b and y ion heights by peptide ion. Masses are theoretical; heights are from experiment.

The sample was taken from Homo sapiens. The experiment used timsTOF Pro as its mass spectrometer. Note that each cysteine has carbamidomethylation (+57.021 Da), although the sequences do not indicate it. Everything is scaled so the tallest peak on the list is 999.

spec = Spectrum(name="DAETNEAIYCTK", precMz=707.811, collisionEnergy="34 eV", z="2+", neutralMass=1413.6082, ms2=[(408.191,999,"y3"),(755.376,934,"y6"),(571.254,471,"y4"),(684.339,418,"y5"),(884.418,329,"y7"),(1099.509,231,"y9"),(660.247,223,"b6"),(998.461,223,"y8"),(417.162,219,"b4"),(248.160,211,"y2"),(1007.432,199,"b9"),(316.114,183,"b3"),(1228.551,150,"y10"),(731.284,138,"b7"),(531.205,126,"b5"),(844.368,102,"b8")])

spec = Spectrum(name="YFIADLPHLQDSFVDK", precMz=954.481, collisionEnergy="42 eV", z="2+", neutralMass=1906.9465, ms2=[(610.287,999,"b5"),(595.309,434,"y5"),(1185.590,405,"y10"),(1413.701,333,"y12"),(710.336,329,"y6"),(311.139,320,"b2"),(951.478,295,"y8"),(723.371,240,"b6"),(508.277,219,"y4"),(361.208,211,"y3"),(424.223,211,"b3"),(838.394,202,"y7"),(1088.537,198,"y9"),(495.260,194,"b4"),(1070.567,185,"b9"),(820.424,181,"b7"),(957.483,164,"b8"),(1484.738,110,"y13"),(262.140,105,"y2"),(1313.652,101,"b11"),(1198.625,97,"b10"),(1298.674,97,"y11")])

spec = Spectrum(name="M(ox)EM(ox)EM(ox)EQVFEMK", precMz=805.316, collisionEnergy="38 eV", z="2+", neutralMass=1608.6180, ms2=[(554.264,999,"y4"),(424.121,925,"b3"),(407.196,591,"y3"),(277.085,551,"b2"),(553.163,537,"b4"),(910.434,537,"y7"),(700.199,399,"b5"),(278.153,384,"y2"),(829.241,384,"b6"),(1333.547,310,"y10"),(1186.512,290,"y9"),(957.300,285,"b7"),(653.333,236,"y5"),(781.391,187,"y6"),(1462.590,148,"y11"),(1332.479,113,"b10"),(1057.469,69,"y8"),(1056.368,49,"b8"),(1203.437,49,"b9")])

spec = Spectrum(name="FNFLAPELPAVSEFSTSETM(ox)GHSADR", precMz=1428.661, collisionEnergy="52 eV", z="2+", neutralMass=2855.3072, ms2=[(593.308,999,"b5"),(1199.646,598,"b11"),(890.378,549,"y8"),(409.187,385,"b3"),(522.271,352,"b4"),(819.404,311,"b7"),(1294.533,188,"y12"),(1106.453,106,"y10"),(932.488,82,"b8")])

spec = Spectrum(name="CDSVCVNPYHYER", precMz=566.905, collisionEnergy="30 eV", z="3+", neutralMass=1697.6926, ms2=[(604.284,999,"y4"),(864.400,498,"y6"),(302.646,428,"y4++"),(619.275,409,"y9++"),(462.165,406,"b4"),(767.347,380,"y5"),(432.704,376,"y6++"),(363.097,350,"b3"),(384.177,343,"y5++"),(467.225,288,"y3"),(668.809,221,"y10++"),(1237.542,206,"y9"),(539.259,203,"y8++"),(622.196,199,"b5"),(978.443,184,"y7"),(489.725,173,"y7++"),(712.325,173,"y11++"),(276.065,170,"b2"),(932.360,155,"b8"),(234.116,129,"y3++"),(304.162,129,"y2"),(1077.511,85,"y8"),(835.307,81,"b7")])